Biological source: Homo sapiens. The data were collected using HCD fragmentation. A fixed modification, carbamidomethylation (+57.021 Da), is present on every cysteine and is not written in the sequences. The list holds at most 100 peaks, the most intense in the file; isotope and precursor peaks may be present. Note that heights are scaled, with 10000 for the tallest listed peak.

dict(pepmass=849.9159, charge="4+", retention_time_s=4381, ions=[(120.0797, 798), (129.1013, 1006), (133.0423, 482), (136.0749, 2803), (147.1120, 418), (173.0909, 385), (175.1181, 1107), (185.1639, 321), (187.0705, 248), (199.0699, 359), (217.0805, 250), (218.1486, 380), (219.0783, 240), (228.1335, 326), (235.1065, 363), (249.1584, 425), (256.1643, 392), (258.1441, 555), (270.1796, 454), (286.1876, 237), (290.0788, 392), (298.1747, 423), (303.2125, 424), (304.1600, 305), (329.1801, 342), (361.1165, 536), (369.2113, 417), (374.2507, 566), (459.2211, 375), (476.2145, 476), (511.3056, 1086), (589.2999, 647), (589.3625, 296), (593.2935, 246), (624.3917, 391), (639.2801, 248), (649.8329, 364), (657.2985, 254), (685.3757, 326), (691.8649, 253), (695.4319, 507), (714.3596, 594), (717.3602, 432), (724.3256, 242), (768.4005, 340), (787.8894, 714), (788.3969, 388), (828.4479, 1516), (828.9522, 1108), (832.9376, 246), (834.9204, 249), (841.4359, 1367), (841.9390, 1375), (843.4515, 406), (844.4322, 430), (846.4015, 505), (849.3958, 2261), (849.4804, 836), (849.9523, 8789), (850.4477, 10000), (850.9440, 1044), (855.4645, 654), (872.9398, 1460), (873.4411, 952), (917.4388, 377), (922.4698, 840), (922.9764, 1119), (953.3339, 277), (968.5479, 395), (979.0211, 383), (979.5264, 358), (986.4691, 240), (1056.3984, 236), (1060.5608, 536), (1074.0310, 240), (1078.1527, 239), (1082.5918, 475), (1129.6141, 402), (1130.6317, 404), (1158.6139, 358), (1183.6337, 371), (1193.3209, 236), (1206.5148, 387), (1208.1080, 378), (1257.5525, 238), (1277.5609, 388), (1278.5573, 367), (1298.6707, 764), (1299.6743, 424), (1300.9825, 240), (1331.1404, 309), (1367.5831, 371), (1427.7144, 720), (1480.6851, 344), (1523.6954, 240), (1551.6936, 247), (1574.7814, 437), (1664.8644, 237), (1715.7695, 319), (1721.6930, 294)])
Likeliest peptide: SAVM(ox)ALQEACEAYLVGLFEDTNLCAIHAKR [secure]
Modifications: oxidation on M4
Molecular formula: C146H234N40O47S3
Calculated mass: 3395.6312 Da
Precursor mass error: +1.0 ppm
Share of listed intensity explained: 40%
From protein: Histone H3.1 (H3C1, P68431)
Location: 88-117
Observed mass: 3395.634 Da
Assigned peaks:
- imm(F), 120.08
- imm(C(cam)), 133.04
- imm(Y), 136.07
- y1, 175.12
- internal DT-H2O, 199.07
- internal DT, 217.08
- internal M(ox)A, 219.08
- internal NL, 228.13
- internal AY, 235.11
- b3, 258.14
- internal LVG, 270.18
- y2-NH3, 286.19
- internal CE, 290.08
- y2, 303.21
- internal TNL, 329.18
- internal EAC, 361.12
- y3, 374.25
- b5, 476.21
- y4, 511.31
- b6, 589.30
- y5, 624.39
- y11^2, 649.83
- y6, 695.43
- y12^2, 714.36
- b7, 717.36
- y13^2, 787.89
- y13^2 isotope, 788.40
- y14^2, 844.43
- b8, 846.40
- y7, 855.46
- y15^2, 872.94
- y15^2 isotope, 873.44
- b9, 917.44
- y16^2, 922.47
- y16^2 isotope, 922.98
- y8, 968.55
- y17^2, 979.02
- y17^2 isotope, 979.53
- y18^2, 1060.56
- y9, 1082.59
- y10, 1183.63
- b11, 1206.51
- b12, 1277.56
- b12 isotope, 1278.56
- y11, 1298.67
- y11 isotope, 1299.67
- y12, 1427.71
- y13, 1574.78